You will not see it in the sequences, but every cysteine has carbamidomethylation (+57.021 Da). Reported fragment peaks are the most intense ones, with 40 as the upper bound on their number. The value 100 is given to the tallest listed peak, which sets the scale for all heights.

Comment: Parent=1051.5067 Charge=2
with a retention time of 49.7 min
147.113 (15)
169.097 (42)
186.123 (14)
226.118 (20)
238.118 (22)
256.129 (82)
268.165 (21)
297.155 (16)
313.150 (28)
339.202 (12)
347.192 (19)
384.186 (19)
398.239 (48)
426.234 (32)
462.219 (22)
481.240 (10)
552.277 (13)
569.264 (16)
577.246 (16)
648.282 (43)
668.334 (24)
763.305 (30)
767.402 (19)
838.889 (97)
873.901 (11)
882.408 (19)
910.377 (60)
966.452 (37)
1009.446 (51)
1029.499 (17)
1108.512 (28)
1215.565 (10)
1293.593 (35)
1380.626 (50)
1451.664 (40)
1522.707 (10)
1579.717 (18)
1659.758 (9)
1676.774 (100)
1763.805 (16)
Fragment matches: y1 +K (147.113) | y3 +AE (347.192) | y4 +D (462.219) | y5 +D (577.246) | y6 +A (648.282) | y7 +D (763.305) | y8 +F (910.377) | y9 +V (1009.446) | y10 +V (1108.512) | y12 +GQ (1293.593) | y13 +S (1380.626) | y14 +A (1451.664) | y15 +A (1522.707) | y16 +G (1579.717) | y17 +P (1676.774) | y17²⁺ (838.889) | y18 +S (1763.805) | y18²⁺ (882.408) | y20²⁺ +PA (966.452) | b3 +GLP (268.165) | b4 +A (339.202) | b5 +S (426.234) | y17-NH3 (1659.758) | y18-NH3²⁺ (873.901) | a5 (398.239) | internal PA (169.097) | internal PGA (226.118) | internal PAS-H2O (238.118) | internal PAS (256.129) | internal PGAA (297.155) | internal ASPG (313.150) | internal PGAAS (384.186) | internal PASPGA (481.240)
Best hit: GLPASPGAASGQVVFDADDAEK
Confidence: confident, 99%
Molecular formula: C90H140N24O34 | Monoisotopic mass: 2100.9964 Da | Share of listed intensity explained: 90% | Bonds covered: 18 of 21 | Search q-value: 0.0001 | Order not fixed by the main ion series: G1-L2, G11-Q12, A20-E21

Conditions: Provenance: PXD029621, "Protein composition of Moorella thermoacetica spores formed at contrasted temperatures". organism=Moorella thermoacetica ATCC 39073. The study asks how sporulation temperature affects the structure and protein composition of Moorella thermoacetica spores. Spores were produced at the optimal (55 °C) or low-limit (45 °C) temperature, and total spore protein extracts were compared by label-free shotgun proteomics on three biological replicates per temperature. Spores lysed by bead beating, proteins given a short SDS-PAGE migration and in-gel trypsin digestion; nanoLC C18 75-min gradient on a Q Exactive Plus, data-dependent HCD, label-free spectral counting. The sample: strain: ATCC 39073; material: spores; treatment: sporulation at 55 °C; medium: meat liver agar; extract: total spore protein extract. Proteins were proteolysed with trypsin. MS2 spectra: HCD, acquired on Exactive Plus.